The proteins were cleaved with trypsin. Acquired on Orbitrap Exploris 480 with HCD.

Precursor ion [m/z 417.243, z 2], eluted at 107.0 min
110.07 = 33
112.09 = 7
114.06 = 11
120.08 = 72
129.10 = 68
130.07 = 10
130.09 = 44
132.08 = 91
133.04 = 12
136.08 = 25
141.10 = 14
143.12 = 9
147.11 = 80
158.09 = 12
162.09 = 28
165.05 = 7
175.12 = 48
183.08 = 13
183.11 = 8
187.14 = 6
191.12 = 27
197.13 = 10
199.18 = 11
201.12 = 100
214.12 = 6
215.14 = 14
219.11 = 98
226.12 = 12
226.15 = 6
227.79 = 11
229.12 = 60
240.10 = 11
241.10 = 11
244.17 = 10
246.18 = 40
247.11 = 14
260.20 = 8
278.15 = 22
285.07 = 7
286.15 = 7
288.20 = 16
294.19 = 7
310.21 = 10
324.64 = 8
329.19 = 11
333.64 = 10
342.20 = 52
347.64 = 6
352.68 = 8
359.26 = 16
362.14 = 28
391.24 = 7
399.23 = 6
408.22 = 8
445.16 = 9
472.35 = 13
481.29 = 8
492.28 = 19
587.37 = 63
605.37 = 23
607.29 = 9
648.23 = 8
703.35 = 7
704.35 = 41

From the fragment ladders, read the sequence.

The neutral mass of the precursor (m/z 417.243, 2+) is 832.471 Da.

y ladder as read from the C-terminus, with water plus a proton (19.018) as the base:
y1 147.11: +128.09 = K
y2 278.15: +131.04 = M
y3 391.24: +113.09 = L/I
y4 492.28: +101.04 = T
y5 605.37: +113.09 = L/I
Intact peptide (MH+) less the final y ion: 228.11 = tentatively D + L/I, or E + V, or M + P, order unknown

Beginning at a proton (1.007), read the b ions from the N-terminus:
b2 229.12: +228.11 = tentatively D + L/I, or E + V, or M + P, order unknown
b3 342.20: +113.08 = L/I

So far the sequence reads <228.11>LTLMK, with masses in place of the unread parts. I and L are not distinguished.

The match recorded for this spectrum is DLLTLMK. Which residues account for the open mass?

DL weighs 228.111, for the gap of 228.11.
Whole peptide: calculated 832.473 Da, measured 832.471.

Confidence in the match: confident, 98%
Peaks accounted for: 129.10 = y1-H2O, 130.09 = y1-NH3, 147.11 = y1, 201.12 = a2, 229.12 = b2, 278.15 = y2, 294.19 = y5-H2O 2+, 342.20 = b3, 391.24 = y3, 492.28 = y4, 605.37 = y5